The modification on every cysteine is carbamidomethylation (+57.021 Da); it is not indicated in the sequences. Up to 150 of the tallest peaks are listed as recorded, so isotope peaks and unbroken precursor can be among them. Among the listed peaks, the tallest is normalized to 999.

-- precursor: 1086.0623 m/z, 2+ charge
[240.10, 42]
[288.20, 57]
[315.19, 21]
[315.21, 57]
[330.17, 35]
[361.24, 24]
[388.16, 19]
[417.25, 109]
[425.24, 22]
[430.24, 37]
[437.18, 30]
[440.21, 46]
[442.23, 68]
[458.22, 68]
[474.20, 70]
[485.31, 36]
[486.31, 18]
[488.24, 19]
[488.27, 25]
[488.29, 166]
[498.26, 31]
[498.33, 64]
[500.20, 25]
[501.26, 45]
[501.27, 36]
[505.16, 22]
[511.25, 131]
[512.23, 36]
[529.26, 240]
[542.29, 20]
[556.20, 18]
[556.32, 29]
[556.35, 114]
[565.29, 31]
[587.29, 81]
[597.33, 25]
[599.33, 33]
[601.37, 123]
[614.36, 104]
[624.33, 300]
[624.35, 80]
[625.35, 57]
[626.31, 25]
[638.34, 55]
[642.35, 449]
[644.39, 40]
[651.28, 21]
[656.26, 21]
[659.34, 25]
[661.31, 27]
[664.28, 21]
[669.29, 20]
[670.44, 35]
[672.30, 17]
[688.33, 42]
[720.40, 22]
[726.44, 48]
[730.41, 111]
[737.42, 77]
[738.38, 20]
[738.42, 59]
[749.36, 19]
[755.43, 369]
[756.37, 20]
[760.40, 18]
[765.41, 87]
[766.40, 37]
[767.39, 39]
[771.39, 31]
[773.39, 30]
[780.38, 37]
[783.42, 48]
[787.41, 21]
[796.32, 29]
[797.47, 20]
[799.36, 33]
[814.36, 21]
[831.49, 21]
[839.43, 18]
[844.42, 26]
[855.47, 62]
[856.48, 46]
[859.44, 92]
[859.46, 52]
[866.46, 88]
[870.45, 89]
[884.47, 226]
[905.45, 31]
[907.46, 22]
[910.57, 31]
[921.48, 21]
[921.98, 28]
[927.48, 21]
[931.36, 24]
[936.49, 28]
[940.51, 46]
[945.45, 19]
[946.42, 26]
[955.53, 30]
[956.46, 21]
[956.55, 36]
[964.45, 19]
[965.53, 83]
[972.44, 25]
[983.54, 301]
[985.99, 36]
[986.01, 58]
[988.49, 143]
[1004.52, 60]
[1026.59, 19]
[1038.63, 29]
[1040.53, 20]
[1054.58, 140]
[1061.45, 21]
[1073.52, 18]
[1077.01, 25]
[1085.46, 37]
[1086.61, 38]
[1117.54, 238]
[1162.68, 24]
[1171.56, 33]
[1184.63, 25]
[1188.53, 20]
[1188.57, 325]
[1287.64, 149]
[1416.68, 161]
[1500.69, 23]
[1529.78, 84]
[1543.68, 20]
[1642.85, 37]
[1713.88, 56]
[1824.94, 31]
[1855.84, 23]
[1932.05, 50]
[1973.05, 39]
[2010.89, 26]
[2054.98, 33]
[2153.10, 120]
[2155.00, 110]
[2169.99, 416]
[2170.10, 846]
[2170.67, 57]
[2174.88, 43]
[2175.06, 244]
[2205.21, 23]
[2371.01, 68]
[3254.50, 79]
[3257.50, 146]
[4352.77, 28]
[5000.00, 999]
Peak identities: 288.20: y2 +IR; 417.25: y3 +E; 488.29: y4 +A; 601.37: y5 +L; 730.41: y6 +E; 859.44: y7 +E; 988.49: y8 +E; 1117.54: y9 +E; 1188.57: y10 +A; 1287.64: y11 +V; 1416.68: y12 +E; 1529.78: y13 +I; 1642.85: y14 +L; 1713.88: y15 +A; 921.48: y16^2 +Q; 985.99: y17^2 +E; 330.17: b3 +TVE; 458.22: b4 +Q; 529.26: b5 +A; 642.35: b6 +L; 755.43: b7 +I; 884.47: b8 +E; 983.54: b9 +V; 1054.58: b10 +A; 1171.56: y10-NH3; 756.37: y13-H2O^2; 1824.94: y16-NH3; 440.21: b4-H2O; 511.25: b5-H2O; 512.23: b5-NH3; 624.33: b6-H2O; 737.42: b7-H2O; 866.46: b8-H2O; 965.53: b9-H2O; 501.27: a5; 856.48: a8; 1026.59: a10; 442.23: internal EQAL; 738.42: b7-H2O 13C; 921.98: y16^2 13C
Sequence: TVEQALIEVAEEEELAEIR [99%]
Modifications: none; Mass error: +4.4 ppm; Share of listed intensity explained: 43%; Backbone bonds with an ion: 16 of 18; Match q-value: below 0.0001; Neutral mass: 2170.110 Da

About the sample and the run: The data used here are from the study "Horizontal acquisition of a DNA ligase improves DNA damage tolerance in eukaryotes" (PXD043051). Sample origin: Adineta vaga. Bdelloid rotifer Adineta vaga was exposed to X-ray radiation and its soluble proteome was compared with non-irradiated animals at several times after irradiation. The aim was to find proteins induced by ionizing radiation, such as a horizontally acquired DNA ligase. Sample conditions: material: whole animal soluble protein extract. Proteolysis was carried out with trypsin. MS/MS acquired on timsTOF Pro.